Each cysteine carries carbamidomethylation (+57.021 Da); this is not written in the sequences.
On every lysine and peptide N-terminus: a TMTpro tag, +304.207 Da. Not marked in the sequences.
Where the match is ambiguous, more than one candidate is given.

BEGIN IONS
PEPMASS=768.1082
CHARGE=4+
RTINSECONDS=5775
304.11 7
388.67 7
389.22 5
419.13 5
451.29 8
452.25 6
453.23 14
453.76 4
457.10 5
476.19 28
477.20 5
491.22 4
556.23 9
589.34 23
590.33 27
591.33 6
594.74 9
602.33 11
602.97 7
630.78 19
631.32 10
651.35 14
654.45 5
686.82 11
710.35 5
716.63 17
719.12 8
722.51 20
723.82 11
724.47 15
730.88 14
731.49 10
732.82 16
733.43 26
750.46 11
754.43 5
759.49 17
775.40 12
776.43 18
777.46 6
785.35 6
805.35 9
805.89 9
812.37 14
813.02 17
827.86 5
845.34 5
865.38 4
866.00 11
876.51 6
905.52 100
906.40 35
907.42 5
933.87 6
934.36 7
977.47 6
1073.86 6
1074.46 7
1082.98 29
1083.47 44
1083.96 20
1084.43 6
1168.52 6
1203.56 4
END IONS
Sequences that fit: {"ADVWEPDEDVYWGPETTWLGDER": 0.99}
Modifications: only the fixed ones; Chemical formula: C133[13C]7H194N30[15N]2O46; Calculated mass: 3068.4001 Da; Bond coverage: 15 of 22; Protein: Catalase-peroxidase (katG, A0A291Q0V3); Protein's organism: Streptomyces formicae
Ions assigned:
304.11  y2
419.13  y3
453.23  b5 2+
476.19  y4
477.20  y4 13C
491.22  b2
589.34  y5
590.33  b3
591.33  b3 13C
602.33  y10 2+
630.78  y11 2+
723.82  y12 2+
730.88  b10 2+
775.40  y6
776.43  b4
777.46  b4 13C
805.35  y13 2+
812.37  b11 2+
876.51  y7
905.52  b5 or b12 2+
933.87  b13 2+
977.47  y8
1083.47  y18 2+
1203.56  y10

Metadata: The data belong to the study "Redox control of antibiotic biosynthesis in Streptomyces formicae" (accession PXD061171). The biological material was derived from Streptomyces formicae. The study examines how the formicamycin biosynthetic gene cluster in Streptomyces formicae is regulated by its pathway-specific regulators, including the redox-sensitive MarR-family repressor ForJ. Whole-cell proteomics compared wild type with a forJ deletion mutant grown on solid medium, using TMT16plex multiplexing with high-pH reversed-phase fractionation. Sample details: material: whole-cell biomass; medium: SFM agar; time: 5 days growth. Digested with trypsin. Mass spectrometer: Orbitrap Eclipse. Fragmentation method: CID. MS2 resolution: low (0.5 m/z tolerance).